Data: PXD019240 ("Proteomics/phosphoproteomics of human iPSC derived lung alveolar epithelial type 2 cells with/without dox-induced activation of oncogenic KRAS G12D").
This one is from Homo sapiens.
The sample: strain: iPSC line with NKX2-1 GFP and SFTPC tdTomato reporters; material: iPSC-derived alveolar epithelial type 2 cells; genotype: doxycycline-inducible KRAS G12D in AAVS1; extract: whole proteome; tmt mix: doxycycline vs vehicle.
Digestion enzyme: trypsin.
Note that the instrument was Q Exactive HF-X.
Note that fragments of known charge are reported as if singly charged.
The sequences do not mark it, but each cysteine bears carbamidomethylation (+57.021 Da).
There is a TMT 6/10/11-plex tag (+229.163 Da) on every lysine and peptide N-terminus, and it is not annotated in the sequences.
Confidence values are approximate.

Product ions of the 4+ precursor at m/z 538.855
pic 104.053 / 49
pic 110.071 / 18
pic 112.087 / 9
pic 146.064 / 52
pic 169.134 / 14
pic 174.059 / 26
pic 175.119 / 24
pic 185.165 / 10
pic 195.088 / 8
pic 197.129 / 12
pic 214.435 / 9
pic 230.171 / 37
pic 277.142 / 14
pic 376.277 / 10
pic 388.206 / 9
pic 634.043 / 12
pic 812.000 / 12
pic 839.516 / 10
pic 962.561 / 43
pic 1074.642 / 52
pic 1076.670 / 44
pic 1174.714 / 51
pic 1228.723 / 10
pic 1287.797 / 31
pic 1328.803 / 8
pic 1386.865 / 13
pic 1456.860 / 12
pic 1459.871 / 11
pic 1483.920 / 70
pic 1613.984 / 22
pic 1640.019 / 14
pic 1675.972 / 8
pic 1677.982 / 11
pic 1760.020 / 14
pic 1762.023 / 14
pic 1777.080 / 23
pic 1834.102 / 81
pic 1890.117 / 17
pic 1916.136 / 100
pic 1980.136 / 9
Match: HKDVPTKLVAK (55%); PVVPPRRPPPPKK (10%)
More than one peptide fits the precursor and some of the fragments.
Neutral mass: 2151.391 Da
Peak identities under the best match: 110.071 = imm H | 230.171 = cleaved tag | 376.277 = y1 | 839.516 = b3